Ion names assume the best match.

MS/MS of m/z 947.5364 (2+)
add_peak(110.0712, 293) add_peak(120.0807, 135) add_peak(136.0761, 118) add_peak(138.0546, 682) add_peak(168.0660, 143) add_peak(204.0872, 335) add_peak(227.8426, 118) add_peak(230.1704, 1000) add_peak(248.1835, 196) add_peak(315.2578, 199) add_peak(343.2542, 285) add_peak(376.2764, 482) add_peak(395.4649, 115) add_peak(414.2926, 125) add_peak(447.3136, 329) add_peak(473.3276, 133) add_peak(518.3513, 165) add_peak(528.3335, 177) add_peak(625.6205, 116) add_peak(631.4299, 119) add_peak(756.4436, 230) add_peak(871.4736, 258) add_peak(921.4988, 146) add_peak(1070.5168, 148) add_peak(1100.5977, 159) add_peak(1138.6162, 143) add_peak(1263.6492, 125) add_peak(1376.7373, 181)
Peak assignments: 376.2764 [y1+]; 447.3136 [y2+]; 518.3513 [y3+]; 631.4299 [y4+]; 1138.6162 [y8+]; 343.2542 [b1+]; 414.2926 [b2+]; 528.3335 [b3+]; 756.4436 [b5+]; 871.4736 [b6+]; 1100.5977 [b8+]; 1263.6492 [b9+]; 1376.7373 [b10+]; 315.2578 [a1+]; 136.0761 [imm(Y)]; 230.1704 [intact tag]
Peptide matches:
- (tmt)-IANIDDTQYLAAK(tmt) [0.99]
Precursor error: -1.6 ppm
Explained intensity: 62%
Backbone bonds with an ion: 10 of 12
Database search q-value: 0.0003
Protein match: Beta-Ala-His dipeptidase (CNDP1, Q96KN2)
Residues: 419-431
Neutral mass: 1893.058 Da
Specificity: one end was not made by the enzyme
Order taken from the database: I4-D5, T7-Q8

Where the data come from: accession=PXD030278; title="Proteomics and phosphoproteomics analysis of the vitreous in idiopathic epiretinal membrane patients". The sample originates from Homo sapiens. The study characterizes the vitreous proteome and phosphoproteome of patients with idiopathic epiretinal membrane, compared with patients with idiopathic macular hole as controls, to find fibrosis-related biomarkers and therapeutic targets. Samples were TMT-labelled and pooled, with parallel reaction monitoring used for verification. Sample details: material: vitreous humor. The enzyme used for digestion was trypsin. The instrument in this experiment was Orbitrap Exploris 480; ions were fragmented by HCD.